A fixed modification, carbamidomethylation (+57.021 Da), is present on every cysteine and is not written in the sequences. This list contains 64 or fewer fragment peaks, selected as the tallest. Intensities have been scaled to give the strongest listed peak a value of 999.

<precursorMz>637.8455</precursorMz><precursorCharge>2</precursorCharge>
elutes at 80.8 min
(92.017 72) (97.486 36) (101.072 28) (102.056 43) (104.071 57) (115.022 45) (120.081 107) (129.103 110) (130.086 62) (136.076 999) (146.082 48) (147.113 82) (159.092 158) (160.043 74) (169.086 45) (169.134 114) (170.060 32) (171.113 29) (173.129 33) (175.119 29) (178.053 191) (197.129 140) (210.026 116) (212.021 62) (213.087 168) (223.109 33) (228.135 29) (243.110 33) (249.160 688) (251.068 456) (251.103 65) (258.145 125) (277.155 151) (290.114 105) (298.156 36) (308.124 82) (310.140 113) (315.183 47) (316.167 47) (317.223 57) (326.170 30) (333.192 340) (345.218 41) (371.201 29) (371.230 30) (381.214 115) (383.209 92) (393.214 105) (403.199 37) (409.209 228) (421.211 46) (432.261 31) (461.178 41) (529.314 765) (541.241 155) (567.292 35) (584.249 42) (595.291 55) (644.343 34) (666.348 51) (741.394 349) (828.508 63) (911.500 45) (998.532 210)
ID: IYSGLPDPVWK (99%)
Modified residues: none; Intensity explained: 72%; Bond coverage: 9 of 10; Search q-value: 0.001; Precursor neutral mass: 1273.676 Da; Termini: one end was not made by the enzyme; Residues whose order the peaks leave open: I1-Y2
Annotated peaks:
(92.017 72)[n/a] (97.486 36)[n/a] (101.072 28)[n/a] (102.056 43)[n/a] (104.071 57)[n/a] (115.022 45)[n/a] (120.081 107)[n/a] (129.103 110)[y1-H2O+] (130.086 62)[y1-NH3+] (136.076 999)[Imm-Y] (146.082 48)[n/a] (147.113 82)[y1+] (159.092 158)[Imm-W] (160.043 74)[n/a] (169.086 45)[n/a] (169.134 114)[internal-PV-CO] (170.060 32)[n/a] (171.113 29)[internal-GL] (173.129 33)[n/a] (175.119 29)[n/a] (178.053 191)[n/a] (197.129 140)[internal-PV] (210.026 116)[n/a] (212.021 62)[n/a] (213.087 168)[internal-PD] (223.109 33)[internal-YS-CO] (228.135 29)[n/a] (243.110 33)[n/a] (249.160 688)[a2+] (251.068 456)[n/a] (251.103 65)[internal-YS] (258.145 125)[internal-SGL] (277.155 151)[b2+] (290.114 105)[internal-YSG-H2O] (298.156 36)[n/a] (308.124 82)[internal-YSG] (310.140 113)[internal-PDP] (315.183 47)[y2-H2O+] (316.167 47)[y2-NH3+] (317.223 57)[n/a] (326.170 30)[internal-LPD] (333.192 340)[y2+] (345.218 41)[n/a] (371.201 29)[y6++] (371.230 30)[n/a] (381.214 115)[n/a] (383.209 92)[internal-PVW] (393.214 105)[a4+] (403.199 37)[b4-H2O+] (409.209 228)[internal-PDPV] (421.211 46)[b4+] (432.261 31)[y3+] (461.178 41)[n/a] (529.314 765)[y4+] (541.241 155)[n/a] (567.292 35)[n/a] (584.249 42)[n/a] (595.291 55)[internal-PDPVW] (644.343 34)[y5+] (666.348 51)[n/a] (741.394 349)[y6+] (828.508 63)[n/a] (911.500 45)[y8+] (998.532 210)[y9+]

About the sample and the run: Sample details: organism: Montipora capitata; material: coral tissue and skeletal matrix. Digestion of the proteins employed trypsin. The instrument was Q Exactive, and the fragmentation method was HCD.